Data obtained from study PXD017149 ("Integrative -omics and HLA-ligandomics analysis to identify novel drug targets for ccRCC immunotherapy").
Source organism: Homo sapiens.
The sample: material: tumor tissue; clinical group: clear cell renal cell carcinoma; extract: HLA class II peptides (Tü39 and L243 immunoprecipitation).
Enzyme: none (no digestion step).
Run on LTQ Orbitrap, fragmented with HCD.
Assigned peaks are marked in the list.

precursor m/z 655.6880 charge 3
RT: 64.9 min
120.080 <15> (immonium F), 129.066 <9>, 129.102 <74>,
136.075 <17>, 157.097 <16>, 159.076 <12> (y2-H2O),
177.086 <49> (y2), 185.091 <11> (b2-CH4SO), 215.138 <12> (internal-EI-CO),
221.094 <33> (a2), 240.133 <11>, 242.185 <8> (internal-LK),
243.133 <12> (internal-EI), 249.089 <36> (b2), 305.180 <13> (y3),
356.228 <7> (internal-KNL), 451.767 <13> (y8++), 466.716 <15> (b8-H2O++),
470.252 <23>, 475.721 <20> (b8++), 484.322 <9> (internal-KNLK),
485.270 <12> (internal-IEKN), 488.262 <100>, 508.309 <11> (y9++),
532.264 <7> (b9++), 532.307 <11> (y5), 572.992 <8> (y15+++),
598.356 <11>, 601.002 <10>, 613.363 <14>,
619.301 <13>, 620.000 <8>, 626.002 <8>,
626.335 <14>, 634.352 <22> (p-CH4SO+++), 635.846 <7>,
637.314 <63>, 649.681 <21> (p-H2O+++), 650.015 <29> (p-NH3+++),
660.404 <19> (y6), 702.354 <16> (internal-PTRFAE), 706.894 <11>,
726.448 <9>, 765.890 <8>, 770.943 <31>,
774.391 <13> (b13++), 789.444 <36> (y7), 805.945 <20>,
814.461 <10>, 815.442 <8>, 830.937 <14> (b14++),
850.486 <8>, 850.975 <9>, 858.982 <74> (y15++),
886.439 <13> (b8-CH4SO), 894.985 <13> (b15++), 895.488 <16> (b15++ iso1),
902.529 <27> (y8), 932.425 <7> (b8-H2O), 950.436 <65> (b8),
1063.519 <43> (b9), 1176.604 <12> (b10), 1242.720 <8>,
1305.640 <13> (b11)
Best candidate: M[+15.9949]TPTRFAEIIEKNLKSA (confidence 0.99)
PTMs: oxidation on M1
Chemical formula: C86H145N23O27S
Share of listed intensity explained: 60%
Backbone bonds with an ion: 9 of 16
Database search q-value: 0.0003
Organism: Homo sapiens
Order not shown by the fragments: M1-T2, P3-E8, S16-A17